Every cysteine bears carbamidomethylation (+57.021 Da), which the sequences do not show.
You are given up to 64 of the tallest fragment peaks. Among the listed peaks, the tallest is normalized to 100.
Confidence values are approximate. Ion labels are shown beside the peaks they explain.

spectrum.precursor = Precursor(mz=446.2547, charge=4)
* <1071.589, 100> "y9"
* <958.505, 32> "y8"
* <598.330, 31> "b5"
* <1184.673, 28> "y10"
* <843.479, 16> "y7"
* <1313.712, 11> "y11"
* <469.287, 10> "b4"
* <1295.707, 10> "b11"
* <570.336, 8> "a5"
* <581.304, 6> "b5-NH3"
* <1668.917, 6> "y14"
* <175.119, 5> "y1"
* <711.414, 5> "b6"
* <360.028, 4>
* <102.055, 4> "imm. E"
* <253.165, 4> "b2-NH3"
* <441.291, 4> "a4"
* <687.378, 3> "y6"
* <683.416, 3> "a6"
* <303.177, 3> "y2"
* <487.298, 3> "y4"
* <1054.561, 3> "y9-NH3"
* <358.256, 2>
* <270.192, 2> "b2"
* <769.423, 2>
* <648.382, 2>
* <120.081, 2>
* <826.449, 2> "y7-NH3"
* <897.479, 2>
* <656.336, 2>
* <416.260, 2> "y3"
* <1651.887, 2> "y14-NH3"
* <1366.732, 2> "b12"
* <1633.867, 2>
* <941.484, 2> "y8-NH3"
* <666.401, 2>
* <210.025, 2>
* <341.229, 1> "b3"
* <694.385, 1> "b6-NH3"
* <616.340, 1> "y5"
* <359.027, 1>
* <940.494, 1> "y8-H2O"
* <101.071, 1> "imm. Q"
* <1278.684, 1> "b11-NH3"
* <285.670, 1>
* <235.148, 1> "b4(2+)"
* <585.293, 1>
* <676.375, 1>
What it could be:
#1 LRAQELLDRAEALQR (0.99)
Formula: C75H132N26O24 | Monoisotopic mass: 1780.9908 Da | Precursor error: -0.6 ppm | Bond coverage: 14 of 14 | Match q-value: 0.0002 | Organism: Acanthamoeba castellanii | Measured neutral mass: 1780.990 Da | Stretches of unproven order: none

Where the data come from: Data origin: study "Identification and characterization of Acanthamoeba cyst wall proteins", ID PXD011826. The sample is from Acanthamoeba castellanii str. Neff. Sample conditions: strain: Neff; material: purified mature cyst walls. The proteins underwent trypsin digestion.